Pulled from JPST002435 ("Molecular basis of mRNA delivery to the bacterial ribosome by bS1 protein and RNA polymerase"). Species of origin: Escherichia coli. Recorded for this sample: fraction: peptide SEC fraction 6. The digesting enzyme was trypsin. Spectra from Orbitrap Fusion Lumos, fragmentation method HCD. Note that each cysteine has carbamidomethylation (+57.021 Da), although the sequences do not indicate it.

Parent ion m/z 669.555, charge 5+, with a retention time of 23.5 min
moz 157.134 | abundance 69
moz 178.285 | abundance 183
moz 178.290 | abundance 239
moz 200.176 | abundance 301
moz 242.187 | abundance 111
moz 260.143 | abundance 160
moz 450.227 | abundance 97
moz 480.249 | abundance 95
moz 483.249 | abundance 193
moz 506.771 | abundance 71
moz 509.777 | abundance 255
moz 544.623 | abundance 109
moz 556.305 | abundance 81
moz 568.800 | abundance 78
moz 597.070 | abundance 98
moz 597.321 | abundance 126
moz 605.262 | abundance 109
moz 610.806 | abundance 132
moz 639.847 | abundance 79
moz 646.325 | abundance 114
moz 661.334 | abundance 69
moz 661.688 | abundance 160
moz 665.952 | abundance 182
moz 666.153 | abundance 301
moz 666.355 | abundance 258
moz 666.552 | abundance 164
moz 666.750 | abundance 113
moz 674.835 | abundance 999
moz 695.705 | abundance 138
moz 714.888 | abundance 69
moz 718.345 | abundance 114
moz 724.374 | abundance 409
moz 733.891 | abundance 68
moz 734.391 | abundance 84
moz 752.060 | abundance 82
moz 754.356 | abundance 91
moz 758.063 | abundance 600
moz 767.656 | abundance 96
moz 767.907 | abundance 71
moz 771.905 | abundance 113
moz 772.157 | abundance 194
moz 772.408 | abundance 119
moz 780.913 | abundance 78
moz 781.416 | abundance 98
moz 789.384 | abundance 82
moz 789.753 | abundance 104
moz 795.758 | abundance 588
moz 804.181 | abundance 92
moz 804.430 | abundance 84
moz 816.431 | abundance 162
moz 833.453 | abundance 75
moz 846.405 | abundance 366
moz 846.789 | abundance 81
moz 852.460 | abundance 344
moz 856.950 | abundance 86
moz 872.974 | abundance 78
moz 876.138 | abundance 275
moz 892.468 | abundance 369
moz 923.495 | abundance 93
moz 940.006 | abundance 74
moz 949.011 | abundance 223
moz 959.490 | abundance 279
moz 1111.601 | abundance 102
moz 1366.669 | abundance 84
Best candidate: MKETDIAGILTSTHTIALVGASDKPDRPSYR
Estimated confidence: 0.99
Formula: C144H239N41O48S
Calculated monoisotopic mass: 3342.7242 Da
Intensity explained: 73%
Species: Escherichia coli
Observed mass: 3342.739 Da
Order not fixed by the main ion series: M1-K2, E3-D5, T11-T13, S22-D23, K24-R31
Peak annotations:
moz 157.134 | abundance 69 | ion ?
moz 178.285 | abundance 183 | ion ?
moz 178.290 | abundance 239 | ion ?
moz 200.176 | abundance 301 | ion ?
moz 242.187 | abundance 111 | ion ?
moz 260.143 | abundance 160 | ion b(2)
moz 450.227 | abundance 97 | ion y(12)+++
moz 480.249 | abundance 95 | ion b(9)++
moz 483.249 | abundance 193 | ion y(13)+++
moz 506.771 | abundance 71 | ion ?
moz 509.777 | abundance 255 | ion y(8)++
moz 544.623 | abundance 109 | ion y(15)+++
moz 556.305 | abundance 81 | ion ?
moz 568.800 | abundance 78 | ion ?
moz 597.070 | abundance 98 | ion ?
moz 597.321 | abundance 126 | ion ?
moz 605.262 | abundance 109 | ion b(5)
moz 610.806 | abundance 132 | ion y(10)++
moz 639.847 | abundance 79 | ion ?
moz 646.325 | abundance 114 | ion y(11)++
moz 661.334 | abundance 69 | ion ?
moz 661.688 | abundance 160 | ion y(18)+++
moz 665.952 | abundance 182 | ion precursor-H2O^5
moz 666.153 | abundance 301 | ion precursor-NH3^5
moz 666.355 | abundance 258 | ion precursor-NH3^5 isotope
moz 666.552 | abundance 164 | ion precursor-NH3^5 2nd isotope
moz 666.750 | abundance 113 | ion precursor-NH3^5 3rd isotope
moz 674.835 | abundance 999 | ion y(12)++
moz 695.705 | abundance 138 | ion ?
moz 714.888 | abundance 69 | ion ?
moz 718.345 | abundance 114 | ion b(6)
moz 724.374 | abundance 409 | ion y(13)++
moz 733.891 | abundance 68 | ion ?
moz 734.391 | abundance 84 | ion ?
moz 752.060 | abundance 82 | ion ?
moz 754.356 | abundance 91 | ion ?
moz 758.063 | abundance 600 | ion y(21)+++
moz 767.656 | abundance 96 | ion ?
moz 767.907 | abundance 71 | ion ?
moz 771.905 | abundance 113 | ion y(14)-H2O++
moz 772.157 | abundance 194 | ion ?
moz 772.408 | abundance 119 | ion y(14)-H2O++ isotope
moz 780.913 | abundance 78 | ion y(14)++
moz 781.416 | abundance 98 | ion y(14)++ isotope
moz 789.384 | abundance 82 | ion b(7)
moz 789.753 | abundance 104 | ion ?
moz 795.758 | abundance 588 | ion y(22)+++
moz 804.181 | abundance 92 | ion ?
moz 804.430 | abundance 84 | ion ?
moz 816.431 | abundance 162 | ion y(15)++
moz 833.453 | abundance 75 | ion y(23)+++
moz 846.405 | abundance 366 | ion b(8)
moz 846.789 | abundance 81 | ion ?
moz 852.460 | abundance 344 | ion y(24)+++
moz 856.950 | abundance 86 | ion b(16)++
moz 872.974 | abundance 78 | ion y(16)++
moz 876.138 | abundance 275 | ion y(25)+++
moz 892.468 | abundance 369 | ion b(17)++
moz 923.495 | abundance 93 | ion y(17)++
moz 940.006 | abundance 74 | ion b(18)-H2O++
moz 949.011 | abundance 223 | ion b(18)++
moz 959.490 | abundance 279 | ion b(9)
moz 1111.601 | abundance 102 | ion ?
moz 1366.669 | abundance 84 | ion ?